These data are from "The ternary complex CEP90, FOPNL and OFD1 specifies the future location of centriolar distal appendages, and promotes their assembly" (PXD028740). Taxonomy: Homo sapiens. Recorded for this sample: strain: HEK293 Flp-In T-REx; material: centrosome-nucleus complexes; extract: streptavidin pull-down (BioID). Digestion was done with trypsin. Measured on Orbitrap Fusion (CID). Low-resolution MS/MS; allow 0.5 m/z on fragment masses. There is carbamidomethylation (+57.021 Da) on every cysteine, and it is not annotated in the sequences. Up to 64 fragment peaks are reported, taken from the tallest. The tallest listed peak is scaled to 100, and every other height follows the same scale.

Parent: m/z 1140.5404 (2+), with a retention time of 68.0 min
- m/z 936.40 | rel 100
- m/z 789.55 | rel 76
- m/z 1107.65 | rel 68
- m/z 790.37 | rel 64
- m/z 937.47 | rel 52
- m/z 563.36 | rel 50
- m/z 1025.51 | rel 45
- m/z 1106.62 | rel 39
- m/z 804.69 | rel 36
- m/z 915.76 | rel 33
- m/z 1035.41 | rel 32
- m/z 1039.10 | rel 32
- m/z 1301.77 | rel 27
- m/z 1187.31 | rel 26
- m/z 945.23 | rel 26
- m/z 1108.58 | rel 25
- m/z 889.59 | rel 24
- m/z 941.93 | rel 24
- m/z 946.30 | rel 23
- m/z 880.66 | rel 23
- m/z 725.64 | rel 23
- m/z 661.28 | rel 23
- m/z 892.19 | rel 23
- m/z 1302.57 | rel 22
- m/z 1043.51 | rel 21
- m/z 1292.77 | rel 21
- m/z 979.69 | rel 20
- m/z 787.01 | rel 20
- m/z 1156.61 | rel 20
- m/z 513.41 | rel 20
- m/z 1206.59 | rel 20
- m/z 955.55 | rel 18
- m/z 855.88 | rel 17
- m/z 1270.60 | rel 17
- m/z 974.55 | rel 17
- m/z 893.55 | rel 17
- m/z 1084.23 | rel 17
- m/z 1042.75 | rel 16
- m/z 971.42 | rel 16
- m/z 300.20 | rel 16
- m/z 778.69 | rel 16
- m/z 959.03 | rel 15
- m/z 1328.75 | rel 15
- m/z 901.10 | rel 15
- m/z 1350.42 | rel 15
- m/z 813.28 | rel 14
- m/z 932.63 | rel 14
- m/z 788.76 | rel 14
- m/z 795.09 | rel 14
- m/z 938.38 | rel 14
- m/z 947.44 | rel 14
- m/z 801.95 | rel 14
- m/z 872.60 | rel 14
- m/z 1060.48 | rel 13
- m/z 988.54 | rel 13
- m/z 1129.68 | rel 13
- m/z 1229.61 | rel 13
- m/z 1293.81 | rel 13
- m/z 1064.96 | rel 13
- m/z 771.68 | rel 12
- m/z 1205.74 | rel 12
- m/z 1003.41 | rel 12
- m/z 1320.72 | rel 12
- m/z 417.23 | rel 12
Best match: SVISEQSEQSVAVM[Oxidation]PEPSMTK (prob. 90%)
Mass error: +0.1 ppm
Cleavages seen: 8 of 20
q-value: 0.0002
Protein: Protein SON (SON, P18583)
Location: 220-240
Precursor neutral mass: 2279.066 Da
Specificity: one end was not made by the enzyme
Order taken from the database: S1-I3, S4-Q9, P15-E16, P17-K21
Peak labels:
- m/z 936.40 | rel 100 | assignment y8
- m/z 789.55 | rel 76 | assignment y7
- m/z 1107.65 | rel 68 | assignment unassigned
- m/z 790.37 | rel 64 | assignment unassigned
- m/z 937.47 | rel 52 | assignment y8 isotope
- m/z 563.36 | rel 50 | assignment y5
- m/z 1025.51 | rel 45 | assignment unassigned
- m/z 1106.62 | rel 39 | assignment y10
- m/z 804.69 | rel 36 | assignment unassigned
- m/z 915.76 | rel 33 | assignment unassigned
- m/z 1035.41 | rel 32 | assignment y9
- m/z 1039.10 | rel 32 | assignment unassigned
- m/z 1301.77 | rel 27 | assignment unassigned
- m/z 1187.31 | rel 26 | assignment unassigned
- m/z 945.23 | rel 26 | assignment unassigned
- m/z 1108.58 | rel 25 | assignment unassigned
- m/z 889.59 | rel 24 | assignment unassigned
- m/z 941.93 | rel 24 | assignment unassigned
- m/z 946.30 | rel 23 | assignment unassigned
- m/z 880.66 | rel 23 | assignment unassigned
- m/z 725.64 | rel 23 | assignment unassigned
- m/z 661.28 | rel 23 | assignment unassigned
- m/z 892.19 | rel 23 | assignment unassigned
- m/z 1302.57 | rel 22 | assignment unassigned
- m/z 1043.51 | rel 21 | assignment unassigned
- m/z 1292.77 | rel 21 | assignment y12
- m/z 979.69 | rel 20 | assignment unassigned
- m/z 787.01 | rel 20 | assignment unassigned
- m/z 1156.61 | rel 20 | assignment b11-H2O
- m/z 513.41 | rel 20 | assignment unassigned
- m/z 1206.59 | rel 20 | assignment unassigned
- m/z 955.55 | rel 18 | assignment unassigned
- m/z 855.88 | rel 17 | assignment unassigned
- m/z 1270.60 | rel 17 | assignment unassigned
- m/z 974.55 | rel 17 | assignment unassigned
- m/z 893.55 | rel 17 | assignment unassigned
- m/z 1084.23 | rel 17 | assignment unassigned
- m/z 1042.75 | rel 16 | assignment unassigned
- m/z 971.42 | rel 16 | assignment b9-NH3
- m/z 300.20 | rel 16 | assignment b3
- m/z 778.69 | rel 16 | assignment unassigned
- m/z 959.03 | rel 15 | assignment unassigned
- m/z 1328.75 | rel 15 | assignment unassigned
- m/z 901.10 | rel 15 | assignment unassigned
- m/z 1350.42 | rel 15 | assignment unassigned
- m/z 813.28 | rel 14 | assignment unassigned
- m/z 932.63 | rel 14 | assignment unassigned
- m/z 788.76 | rel 14 | assignment unassigned
- m/z 795.09 | rel 14 | assignment unassigned
- m/z 938.38 | rel 14 | assignment unassigned
- m/z 947.44 | rel 14 | assignment unassigned
- m/z 801.95 | rel 14 | assignment unassigned
- m/z 872.60 | rel 14 | assignment unassigned
- m/z 1060.48 | rel 13 | assignment unassigned
- m/z 988.54 | rel 13 | assignment b9
- m/z 1129.68 | rel 13 | assignment unassigned
- m/z 1229.61 | rel 13 | assignment unassigned
- m/z 1293.81 | rel 13 | assignment y12 isotope
- m/z 1064.96 | rel 13 | assignment unassigned
- m/z 771.68 | rel 12 | assignment unassigned
- m/z 1205.74 | rel 12 | assignment y11
- m/z 1003.41 | rel 12 | assignment unassigned
- m/z 1320.72 | rel 12 | assignment unassigned
- m/z 417.23 | rel 12 | assignment unassigned